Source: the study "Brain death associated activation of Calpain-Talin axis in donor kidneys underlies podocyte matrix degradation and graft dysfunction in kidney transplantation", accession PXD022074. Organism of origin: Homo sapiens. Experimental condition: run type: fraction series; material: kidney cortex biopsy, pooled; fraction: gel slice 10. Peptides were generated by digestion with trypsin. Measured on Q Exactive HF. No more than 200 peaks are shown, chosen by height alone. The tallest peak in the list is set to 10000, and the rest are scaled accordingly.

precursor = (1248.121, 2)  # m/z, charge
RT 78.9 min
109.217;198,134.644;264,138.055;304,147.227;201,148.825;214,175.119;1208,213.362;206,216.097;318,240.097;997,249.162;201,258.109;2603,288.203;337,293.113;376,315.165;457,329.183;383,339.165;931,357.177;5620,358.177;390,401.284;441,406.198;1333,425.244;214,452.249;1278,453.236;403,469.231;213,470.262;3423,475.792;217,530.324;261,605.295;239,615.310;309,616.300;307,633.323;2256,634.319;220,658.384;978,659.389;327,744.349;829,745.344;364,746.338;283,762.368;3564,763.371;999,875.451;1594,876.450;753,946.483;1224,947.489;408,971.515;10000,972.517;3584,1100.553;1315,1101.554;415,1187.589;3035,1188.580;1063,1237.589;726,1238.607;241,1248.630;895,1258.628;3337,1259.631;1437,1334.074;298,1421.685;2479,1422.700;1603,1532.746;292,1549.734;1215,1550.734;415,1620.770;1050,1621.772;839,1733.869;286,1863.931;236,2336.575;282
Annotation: 175.119 y1 | 240.097 b2-H2O | 258.109 b2 | 288.203 y2 | 293.113 int(YE) | 329.183 a3 | 339.165 b3-H2O | 357.177 b3 | 358.177 b3 13C | 401.284 y3 | 406.198 int(LYE) | 452.249 b4-H2O | 453.236 b4-NH3 | 470.262 b4 | 530.324 y4 | 615.310 b5-H2O | 616.300 b5-NH3 | 633.323 b5 | 658.384 y5 | 659.389 y5 13C | 744.349 b6-H2O | 762.368 b6 | 763.371 b6 13C | 875.451 b7 | 876.450 b7 13C | 946.483 b8 | 947.489 b8 13C | 971.515 y8 | 972.517 y8 13C | 1100.553 y9 | 1101.554 y9 13C | 1187.589 y10 | 1237.589 b10 | 1258.628 y11 | 1259.631 y11 13C | 1421.685 y12 | 1422.700 y12 13C | 1549.734 y13 | 1550.734 y13 13C | 1620.770 y14 | 1621.772 y14 13C | 1733.869 y15
Possible sequences:
#1 [Acetyl]-TNVLYELAQYASEPSEQELLR [high, 85%]
#2 something else [very low, 15%]
Modified residues: acetylation on the N-terminus; Chemical formula: C110H171N27O39; Calculated mass: 2494.2227 Da; Backbone bonds with an ion: 17 of 20; Observed mass: 2494.227 Da; Order not shown by the fragments: T1-N2, P14-E16